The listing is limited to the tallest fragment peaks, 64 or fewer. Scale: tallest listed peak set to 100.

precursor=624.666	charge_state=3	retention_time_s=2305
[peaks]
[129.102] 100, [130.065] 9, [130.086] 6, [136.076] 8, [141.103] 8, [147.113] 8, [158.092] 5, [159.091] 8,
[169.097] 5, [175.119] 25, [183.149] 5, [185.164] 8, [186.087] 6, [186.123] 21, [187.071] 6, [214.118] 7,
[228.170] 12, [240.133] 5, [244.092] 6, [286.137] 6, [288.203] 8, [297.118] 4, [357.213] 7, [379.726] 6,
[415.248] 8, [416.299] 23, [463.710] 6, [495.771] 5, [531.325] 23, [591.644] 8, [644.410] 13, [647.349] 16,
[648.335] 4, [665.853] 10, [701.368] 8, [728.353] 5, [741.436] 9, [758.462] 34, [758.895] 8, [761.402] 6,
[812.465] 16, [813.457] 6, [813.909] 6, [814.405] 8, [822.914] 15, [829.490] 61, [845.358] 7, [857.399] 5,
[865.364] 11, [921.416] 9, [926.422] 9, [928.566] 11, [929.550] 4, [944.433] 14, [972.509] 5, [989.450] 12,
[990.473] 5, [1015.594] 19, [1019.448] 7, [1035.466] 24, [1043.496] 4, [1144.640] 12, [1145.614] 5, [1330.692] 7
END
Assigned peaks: 175.119 is y1 +R; 288.203 is y2 +L; 416.299 is y3 +K; 531.325 is y4 +D; 644.410 is y5 +L; 758.462 is y6 +N; 379.726 is y6^2; 829.490 is y7 +A; 415.248 is y7^2; 928.566 is y8 +V; 1015.594 is y9 +S; 1144.640 is y10 +E; 1330.692 is y12 +GE; 665.853 is y12^2; 701.368 is y13^2 +A; 822.914 is y15^2 +EN; 591.644 is y16^3 +K; 228.170 is b2 +VK; 357.213 is b3 +E; 728.353 is b7; 857.399 is b8 +E; 944.433 is b9 +S; 1043.496 is b10 +V; 158.092 is y1-17; 812.465 is y7-17; 813.909 is y15-18^2; 814.405 is y15-17^2; 926.422 is b9-18; 463.710 is b9-18^2; 186.087 is int(NA); 187.071 is int(GE); 244.092 is int(EN)
First choice: VKENAGEESVANLDKLR
Reliability: fairly confident
Mods: none
Monoisotopic mass: 1870.9749 Da
Matched intensity: 54%
Bond coverage: 15 of 16
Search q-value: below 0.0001
Source protein: succinate dehydrogenase (DPMN_021450, A0A9D4NM66)
Organism: Dreissena polymorpha
Neutral mass: 1870.976 Da
Stretches of unproven order: G6-E7

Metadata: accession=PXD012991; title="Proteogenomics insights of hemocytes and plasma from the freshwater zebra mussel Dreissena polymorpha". The sample originates from Dreissena polymorpha. The enzyme used for digestion was trypsin. Instrument of acquisition: Q Exactive.